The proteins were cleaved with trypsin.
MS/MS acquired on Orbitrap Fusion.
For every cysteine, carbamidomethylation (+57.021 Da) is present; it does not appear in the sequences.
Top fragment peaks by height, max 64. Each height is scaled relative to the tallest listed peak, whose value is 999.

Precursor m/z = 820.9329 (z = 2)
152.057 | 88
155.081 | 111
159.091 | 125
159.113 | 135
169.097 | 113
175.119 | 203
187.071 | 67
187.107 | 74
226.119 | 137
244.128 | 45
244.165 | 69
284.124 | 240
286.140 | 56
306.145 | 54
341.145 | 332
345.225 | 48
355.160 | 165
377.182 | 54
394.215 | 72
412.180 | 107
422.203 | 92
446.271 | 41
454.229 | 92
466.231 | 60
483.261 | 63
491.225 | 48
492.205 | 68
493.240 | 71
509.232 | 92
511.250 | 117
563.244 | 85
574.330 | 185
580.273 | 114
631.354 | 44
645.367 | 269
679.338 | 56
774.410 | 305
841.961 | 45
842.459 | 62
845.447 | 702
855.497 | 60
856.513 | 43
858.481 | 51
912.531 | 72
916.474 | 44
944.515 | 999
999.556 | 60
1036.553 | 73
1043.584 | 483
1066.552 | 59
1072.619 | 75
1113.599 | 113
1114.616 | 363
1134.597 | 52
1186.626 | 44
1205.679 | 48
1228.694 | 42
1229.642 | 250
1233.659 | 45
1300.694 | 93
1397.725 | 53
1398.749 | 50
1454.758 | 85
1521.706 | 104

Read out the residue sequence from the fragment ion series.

Neutral precursor mass: 1639.851 Da, from m/z 820.9329 at charge 2+.

Reading the y ions from the C-terminus, with water plus a proton (19.018) as the start:
y1 175.119: +156.101 = R
y3 345.225: +170.106 = tentatively A + V, or G + L/I, order unknown
y4 446.271: +101.046 = T
y(n) 574.330: +128.059 = tentatively Q, or A + G, order unknown
y(n) 645.367: +71.037 = A
y(n) 774.410: +129.043 = E
y(n) 845.447: +71.037 = A
y(n) 944.515: +99.068 = V
y(n) 1043.584: +99.069 = V
y(n) 1114.616: +71.032 = A
y(n) 1229.642: +115.026 = D
y(n) 1300.694: +71.052 = A
y(n) 1454.758: +154.064 = tentatively G + P, order unknown
Gap between the last y ion and the whole peptide (MH+): 186.10 = tentatively S + V, order unknown

In the b series, reading runs from the N-terminus and begins at a proton (1.007):
b2 187.107: +186.100 = tentatively S + V, order unknown
b3 244.128: +57.021 = G

From b 244.128, y 1300.694 and the neutral mass: 97.04 = P

Result: [186.100 Da]GPADAVVAEA[128.059 Da]T[170.106 Da]R, incomplete where a mass is shown.

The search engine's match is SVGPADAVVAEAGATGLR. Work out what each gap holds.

SV accounts for the 186.100 gap (calc. 186.100).
GA accounts for the 128.059 gap (calc. 128.059).
GL accounts for the 170.106 gap (calc. 170.106).
Peptide mass: 1639.853 Da (calculated).

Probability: 0.99
Peak annotations: 155.08 -> GP internal; 159.11 -> a2; 169.10 -> b2-H2O; 175.12 -> y1; 187.07 -> AD internal; 187.11 -> b2; 226.12 -> b3-H2O; 244.13 -> b3; 284.12 -> PAD internal; 286.14 -> DAV internal; 341.15 -> GPAD internal; 345.23 -> y3; 355.16 -> PADA internal; 446.27 -> y4; 454.23 -> PADAV internal; 509.23 -> b6-H2O; 574.33 -> y6; 580.27 -> b7-H2O; 645.37 -> y7; 679.34 -> b8-H2O; 774.41 -> y8; 845.45 -> y9; 944.52 -> y10; 1043.58 -> y11; 1114.62 -> y12; 1229.64 -> y13; 1300.69 -> y14; 1397.73 -> y15; 1454.76 -> y16